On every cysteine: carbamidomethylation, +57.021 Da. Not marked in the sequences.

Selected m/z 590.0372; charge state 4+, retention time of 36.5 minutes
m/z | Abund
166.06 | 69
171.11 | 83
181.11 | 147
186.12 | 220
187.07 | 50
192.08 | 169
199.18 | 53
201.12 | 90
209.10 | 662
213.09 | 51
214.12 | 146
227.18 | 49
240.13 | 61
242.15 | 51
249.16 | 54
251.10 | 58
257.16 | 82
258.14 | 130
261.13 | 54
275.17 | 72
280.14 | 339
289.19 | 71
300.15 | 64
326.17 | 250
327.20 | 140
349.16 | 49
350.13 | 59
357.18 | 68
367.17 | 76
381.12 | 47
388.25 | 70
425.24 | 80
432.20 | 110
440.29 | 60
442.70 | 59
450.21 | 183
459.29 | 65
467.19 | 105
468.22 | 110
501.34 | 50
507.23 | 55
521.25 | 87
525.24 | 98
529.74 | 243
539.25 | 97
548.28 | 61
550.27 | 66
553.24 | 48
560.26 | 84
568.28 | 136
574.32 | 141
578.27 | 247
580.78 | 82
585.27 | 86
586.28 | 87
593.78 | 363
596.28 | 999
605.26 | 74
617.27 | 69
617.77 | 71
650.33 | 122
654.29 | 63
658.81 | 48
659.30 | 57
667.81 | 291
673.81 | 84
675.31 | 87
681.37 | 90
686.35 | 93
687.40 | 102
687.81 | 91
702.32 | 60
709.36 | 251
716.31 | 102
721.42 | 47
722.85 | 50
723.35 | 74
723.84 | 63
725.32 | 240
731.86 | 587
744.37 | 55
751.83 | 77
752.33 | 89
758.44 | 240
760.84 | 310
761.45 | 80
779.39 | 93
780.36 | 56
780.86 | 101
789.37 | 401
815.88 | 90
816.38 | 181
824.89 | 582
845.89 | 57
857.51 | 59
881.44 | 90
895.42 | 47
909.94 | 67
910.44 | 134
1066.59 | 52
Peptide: unknown

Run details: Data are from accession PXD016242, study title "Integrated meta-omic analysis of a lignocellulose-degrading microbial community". Sample conditions: organism: SEM1b microbial consortium (Ruminiclostridium thermocellum, Coprothermobacter proteolyticus, Methanothermobacter thermautotrophicus and others); material: cells from culture; medium: spruce cellulose medium; time: 18 h. The digest was prepared with trypsin. Acquisition: HCD on Q Exactive.